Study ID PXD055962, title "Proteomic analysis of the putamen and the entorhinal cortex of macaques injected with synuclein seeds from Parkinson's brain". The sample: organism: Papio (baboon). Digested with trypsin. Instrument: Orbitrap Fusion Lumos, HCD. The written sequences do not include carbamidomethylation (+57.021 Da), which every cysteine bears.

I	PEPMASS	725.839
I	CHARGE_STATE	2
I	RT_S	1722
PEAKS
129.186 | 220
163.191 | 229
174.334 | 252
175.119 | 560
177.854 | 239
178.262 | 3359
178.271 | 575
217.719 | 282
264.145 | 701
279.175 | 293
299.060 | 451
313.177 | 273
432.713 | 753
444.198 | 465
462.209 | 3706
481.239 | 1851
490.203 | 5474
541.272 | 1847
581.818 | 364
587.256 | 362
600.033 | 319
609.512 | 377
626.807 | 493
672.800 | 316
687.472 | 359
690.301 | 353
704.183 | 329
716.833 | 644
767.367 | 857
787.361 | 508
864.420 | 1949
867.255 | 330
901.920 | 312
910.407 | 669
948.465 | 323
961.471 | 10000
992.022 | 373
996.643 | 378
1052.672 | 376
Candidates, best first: {"(pyro)-QSPGHPPPEPGPDR": "90%"}
Modifications: cyclisation to pyroglutamate on the N-terminus
Formula: C63H91N19O21
Calculated monoisotopic mass: 1449.6637 Da
Matched intensity: 70%
Cleavages seen: 6 of 13
Protein match: cAMP-dependent protein kinase type II-alpha regulatory subunit (PRKAR2A, A0A096N538)
Order taken from the database: Q1-S2, P3-H5, P8-E9, P10-D13
Ion assignments:
961.471,y9
490.203,b5
462.209,a5
864.420,y8
481.239,y9++
541.272,y5
767.367,y7
432.713,y8++
910.407,b9
716.833,parent-H2O++
175.119,y1
626.807,y12++
587.256,b6